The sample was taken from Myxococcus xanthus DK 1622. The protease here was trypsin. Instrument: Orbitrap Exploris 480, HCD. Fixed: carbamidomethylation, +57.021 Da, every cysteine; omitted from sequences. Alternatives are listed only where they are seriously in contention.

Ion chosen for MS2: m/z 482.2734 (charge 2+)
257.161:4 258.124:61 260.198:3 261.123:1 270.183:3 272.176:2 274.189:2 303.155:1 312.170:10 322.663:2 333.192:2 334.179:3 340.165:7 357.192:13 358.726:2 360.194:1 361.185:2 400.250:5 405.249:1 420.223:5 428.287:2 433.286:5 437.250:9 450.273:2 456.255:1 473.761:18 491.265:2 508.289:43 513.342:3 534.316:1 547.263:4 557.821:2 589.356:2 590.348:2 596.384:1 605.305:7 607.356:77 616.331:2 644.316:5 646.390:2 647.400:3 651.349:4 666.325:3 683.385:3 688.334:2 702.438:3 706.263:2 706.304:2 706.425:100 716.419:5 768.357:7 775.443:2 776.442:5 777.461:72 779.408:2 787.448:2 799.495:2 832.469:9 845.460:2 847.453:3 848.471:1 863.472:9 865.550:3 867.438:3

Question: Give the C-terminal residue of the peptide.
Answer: Arginine, written R.

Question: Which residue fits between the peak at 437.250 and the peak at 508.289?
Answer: It works out to 71.039, which fits alanine (A) (residue mass 71.037).

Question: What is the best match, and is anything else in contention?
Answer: WAVVAYVR (prob. 0.99)

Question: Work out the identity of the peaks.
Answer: 274.189 y2+, 437.250 y3+, 508.289 y4+, 607.356 y5+, 706.425 y6+, 777.461 y7+, 258.124 b2+, 357.192 b3+, 257.161 y2-NH3+, 420.223 y3-NH3+, 491.265 y4-NH3+, 473.761 prec-NH3++, 270.183 internal-AVV
Probably co-isolated: ALKEMDLPWADR, charge 3, m/z 482.25; its peaks: 361.185 y3+, 547.263 y4+, 644.316 y5+, 688.334 b6+